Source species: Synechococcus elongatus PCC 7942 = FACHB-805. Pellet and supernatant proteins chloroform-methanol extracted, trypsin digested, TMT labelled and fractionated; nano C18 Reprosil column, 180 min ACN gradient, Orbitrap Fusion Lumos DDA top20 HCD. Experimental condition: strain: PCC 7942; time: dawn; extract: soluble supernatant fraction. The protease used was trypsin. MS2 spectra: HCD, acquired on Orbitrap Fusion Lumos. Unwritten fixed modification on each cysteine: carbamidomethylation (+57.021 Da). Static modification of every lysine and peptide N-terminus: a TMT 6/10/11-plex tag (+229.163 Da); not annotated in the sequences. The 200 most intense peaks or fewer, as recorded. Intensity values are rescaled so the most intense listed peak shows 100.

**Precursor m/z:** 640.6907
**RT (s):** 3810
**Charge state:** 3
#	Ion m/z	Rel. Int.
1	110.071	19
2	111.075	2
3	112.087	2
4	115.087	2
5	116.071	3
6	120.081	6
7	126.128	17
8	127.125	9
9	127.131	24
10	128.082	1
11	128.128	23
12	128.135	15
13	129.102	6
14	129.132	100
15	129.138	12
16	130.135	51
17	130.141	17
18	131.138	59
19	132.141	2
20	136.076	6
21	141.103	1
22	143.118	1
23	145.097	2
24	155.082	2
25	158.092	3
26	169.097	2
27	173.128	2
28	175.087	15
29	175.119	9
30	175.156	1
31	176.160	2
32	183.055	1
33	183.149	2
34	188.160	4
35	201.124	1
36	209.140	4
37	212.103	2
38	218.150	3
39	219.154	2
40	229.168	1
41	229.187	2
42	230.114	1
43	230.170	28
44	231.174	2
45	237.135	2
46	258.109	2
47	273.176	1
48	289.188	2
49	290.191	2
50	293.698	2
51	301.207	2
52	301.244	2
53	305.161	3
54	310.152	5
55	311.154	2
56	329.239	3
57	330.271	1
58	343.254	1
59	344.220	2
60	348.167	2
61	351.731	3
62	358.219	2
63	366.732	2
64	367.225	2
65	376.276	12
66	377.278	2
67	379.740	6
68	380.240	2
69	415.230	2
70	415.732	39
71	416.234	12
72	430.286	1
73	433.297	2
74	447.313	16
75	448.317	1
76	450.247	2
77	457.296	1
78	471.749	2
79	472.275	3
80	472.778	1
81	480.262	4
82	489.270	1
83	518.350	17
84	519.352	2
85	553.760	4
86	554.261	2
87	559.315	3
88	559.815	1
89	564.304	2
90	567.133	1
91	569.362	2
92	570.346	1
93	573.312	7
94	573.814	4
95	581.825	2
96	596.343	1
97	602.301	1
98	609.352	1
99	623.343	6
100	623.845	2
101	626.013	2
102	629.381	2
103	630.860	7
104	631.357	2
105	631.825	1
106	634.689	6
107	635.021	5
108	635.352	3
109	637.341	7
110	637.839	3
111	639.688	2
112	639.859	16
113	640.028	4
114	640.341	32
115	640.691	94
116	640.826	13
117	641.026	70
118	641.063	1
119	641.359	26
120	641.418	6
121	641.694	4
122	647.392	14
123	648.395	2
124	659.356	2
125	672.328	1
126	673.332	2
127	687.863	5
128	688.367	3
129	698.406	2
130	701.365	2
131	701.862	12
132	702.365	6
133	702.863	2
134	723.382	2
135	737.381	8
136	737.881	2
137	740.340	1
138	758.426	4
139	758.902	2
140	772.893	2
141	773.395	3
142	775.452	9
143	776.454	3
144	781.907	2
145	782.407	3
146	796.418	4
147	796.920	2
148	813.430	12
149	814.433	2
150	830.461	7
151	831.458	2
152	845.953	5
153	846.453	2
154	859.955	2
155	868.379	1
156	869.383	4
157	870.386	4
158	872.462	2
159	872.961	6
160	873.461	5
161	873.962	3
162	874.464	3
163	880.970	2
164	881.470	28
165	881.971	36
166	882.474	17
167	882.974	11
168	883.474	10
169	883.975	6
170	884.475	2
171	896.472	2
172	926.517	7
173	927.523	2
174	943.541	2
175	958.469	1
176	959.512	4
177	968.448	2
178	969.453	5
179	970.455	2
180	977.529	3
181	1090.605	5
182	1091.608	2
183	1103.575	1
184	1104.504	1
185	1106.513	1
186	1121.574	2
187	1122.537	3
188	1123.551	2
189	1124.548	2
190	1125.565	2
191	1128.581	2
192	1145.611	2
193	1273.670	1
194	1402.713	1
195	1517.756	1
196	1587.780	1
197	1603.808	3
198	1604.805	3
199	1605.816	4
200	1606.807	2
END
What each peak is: 376.276 y(1), 447.313 y(2), 518.350 y(3), 647.392 y(4), 775.452 y(5), 977.529 y(6), 489.270 y(6)++, 1090.605 y(7), 796.418 y(11)++, 329.239 b(1), 430.286 b(2), 293.698 b(3)++, 358.219 b(4)++, 830.461 b(5), 415.732 b(5)++, 943.541 b(6), 472.275 b(6)++, 1145.611 b(7), 573.312 b(7)++, 1273.670 b(8), 637.341 b(8)++, 1402.713 b(9), 701.862 b(9)++, 737.381 b(10)++, 772.893 b(11)++, 629.381 y(4)-H2O, 758.426 y(5)-NH3, 959.512 y(6)-H2O, 480.262 y(6)-H2O++, 569.362 b(3)-NH3, 698.406 b(4)-NH3, 813.430 b(5)-NH3, 926.517 b(6)-NH3, 1128.581 b(7)-NH3, 564.304 b(7)-H2O++, 301.244 a(1), 634.689 prec-H2O+++, 640.691 prec+++, 230.114 int(QE-CO), 258.109 int(QE), 112.087 imm. R-NH3, 230.170 cleaved tag, 126.128 reporter, 127.125 reporter, 127.131 reporter, 128.128 reporter, 128.135 reporter, 129.132 reporter, 129.138 reporter, 130.135 reporter, 130.141 reporter, 131.138 reporter, 132.141 reporter iso1, 231.174 cleaved tag iso1, 377.278 y(1) iso1, 416.234 b(5)++ iso1, 448.317 y(2) iso1, 472.778 b(6)++ iso1, 519.352 y(3) iso1, 573.814 b(7)++ iso1, 635.021 prec-H2O+++ iso1, 635.352 prec-H2O+++ iso2, 637.839 b(8)++ iso1, 641.026 prec+++ iso1, 641.359 prec+++ iso2, 641.694 prec+++ iso3, 648.395 y(4) iso1, 702.365 b(9)++ iso1, 702.863 b(9)++ iso2, 737.881 b(10)++ iso1, 773.395 b(11)++ iso1, 776.454 y(5) iso1, 796.920 y(11)++ iso1, 814.433 b(5)-NH3 iso1, 831.458 b(5) iso1, 927.523 b(6)-NH3 iso1, 1091.608 y(7) iso1
Top hit: VTREDLW(+15.99)QEAAK [fairly high, 90%]
Modified residues: oxidation on W7 | Elemental formula: C79[13C]8H140N20[15N]2O26 | Precursor error: -0.8 ppm | Share of listed intensity explained: 64% | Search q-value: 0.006 | Measured neutral mass: 1919.050 Da